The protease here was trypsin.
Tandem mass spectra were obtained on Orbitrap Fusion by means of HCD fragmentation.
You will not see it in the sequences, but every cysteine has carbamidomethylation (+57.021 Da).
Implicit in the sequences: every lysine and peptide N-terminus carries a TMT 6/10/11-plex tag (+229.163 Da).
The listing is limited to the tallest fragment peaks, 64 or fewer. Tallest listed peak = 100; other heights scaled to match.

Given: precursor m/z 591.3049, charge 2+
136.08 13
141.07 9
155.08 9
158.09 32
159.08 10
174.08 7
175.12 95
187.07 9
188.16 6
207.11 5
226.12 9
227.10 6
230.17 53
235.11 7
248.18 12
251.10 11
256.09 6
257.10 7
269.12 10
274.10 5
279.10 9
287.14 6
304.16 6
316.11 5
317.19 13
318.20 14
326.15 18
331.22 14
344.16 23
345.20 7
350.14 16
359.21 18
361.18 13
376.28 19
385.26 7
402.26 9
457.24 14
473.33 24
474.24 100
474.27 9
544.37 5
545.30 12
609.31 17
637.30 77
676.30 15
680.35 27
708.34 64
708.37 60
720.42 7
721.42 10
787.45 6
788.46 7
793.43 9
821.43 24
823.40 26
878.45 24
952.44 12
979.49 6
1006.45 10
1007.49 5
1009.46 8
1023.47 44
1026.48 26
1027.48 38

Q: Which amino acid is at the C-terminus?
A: Arginine, R.

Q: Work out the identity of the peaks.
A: y1 +R at 175.12, y2 +E at 304.16, y3 +G at 361.18, y4 +L at 474.27, y5 +A at 545.30, y6 +Y at 708.37, y7 +D at 823.40, b1 +E at 359.21, b2 +D at 474.24, b3 +Y at 637.30, b4 +A at 708.34, b5 +L at 821.43, b6 +G at 878.45, b7 +E at 1007.49, y1-NH3 at 158.09, y2-NH3 at 287.14, y3-NH3 at 344.16, y4-NH3 at 457.24, a1 at 331.22, a3 at 609.31, a4 at 680.35, a5 at 793.43, a7 at 979.49, int GE-CO at 159.08, int GE at 187.07, int YA-CO at 207.11, int YA at 235.11, int DY-CO at 251.10, int DY at 279.10, int DYA at 350.14, imm. Y at 136.08, intact tag at 230.17

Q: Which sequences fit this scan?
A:
1. EDYALGER (firm, 99%)

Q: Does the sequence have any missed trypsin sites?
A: The peptide contains none.